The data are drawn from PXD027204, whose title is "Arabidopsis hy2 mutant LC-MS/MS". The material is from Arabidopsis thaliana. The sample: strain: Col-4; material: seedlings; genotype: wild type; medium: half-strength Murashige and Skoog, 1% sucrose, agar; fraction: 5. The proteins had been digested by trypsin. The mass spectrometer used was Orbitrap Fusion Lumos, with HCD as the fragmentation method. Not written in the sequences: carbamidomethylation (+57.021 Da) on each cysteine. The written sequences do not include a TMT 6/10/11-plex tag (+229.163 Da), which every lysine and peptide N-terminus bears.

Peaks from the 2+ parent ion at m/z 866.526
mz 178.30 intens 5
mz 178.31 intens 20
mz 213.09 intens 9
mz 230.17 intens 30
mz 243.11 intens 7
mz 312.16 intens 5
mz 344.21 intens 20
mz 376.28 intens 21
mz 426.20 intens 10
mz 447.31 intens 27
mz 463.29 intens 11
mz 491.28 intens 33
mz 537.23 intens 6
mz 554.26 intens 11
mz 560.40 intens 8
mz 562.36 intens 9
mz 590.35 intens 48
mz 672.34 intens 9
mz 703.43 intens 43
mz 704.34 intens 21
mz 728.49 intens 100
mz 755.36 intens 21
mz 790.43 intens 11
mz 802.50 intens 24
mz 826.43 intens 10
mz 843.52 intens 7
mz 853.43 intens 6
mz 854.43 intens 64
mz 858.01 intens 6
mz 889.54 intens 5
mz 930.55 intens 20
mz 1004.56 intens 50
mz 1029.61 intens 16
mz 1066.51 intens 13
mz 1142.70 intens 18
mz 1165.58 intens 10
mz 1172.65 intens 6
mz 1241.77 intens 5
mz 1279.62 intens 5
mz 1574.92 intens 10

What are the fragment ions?
y_1 +K 376.28 | y_2 +A 447.31 | y_3 +I 560.40 | y_5 +PA 728.49 | y_6 +D 843.52 | y_7 +S 930.55 | y_8 +V 1029.61 | y_9 +I 1142.70 | y_10 +V 1241.77 | b_1 +N 344.21 | b_2 +F 491.28 | b_3 +V 590.35 | b_4 +I 703.43 | b_5 +V 802.50 | b_6 +S 889.54 | b_7 +D 1004.56 | b_9 +PA 1172.65 | a_2 463.29 | a_3 562.36 | precursor-NH3++ 858.01 | DP internal 213.09 | cleaved tag 230.17

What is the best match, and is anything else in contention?
NFVIVSDPAIAK (firm, 99%)

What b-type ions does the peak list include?
b1, b2, b3, b4, b5, b6, b7 and b9.

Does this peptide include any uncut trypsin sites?
It has none.

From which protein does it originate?
Carotene epsilon-monooxygenase, chloroplastic (CYP97C1, Q6TBX7), residues 120 to 131 (shared; other genes: 3).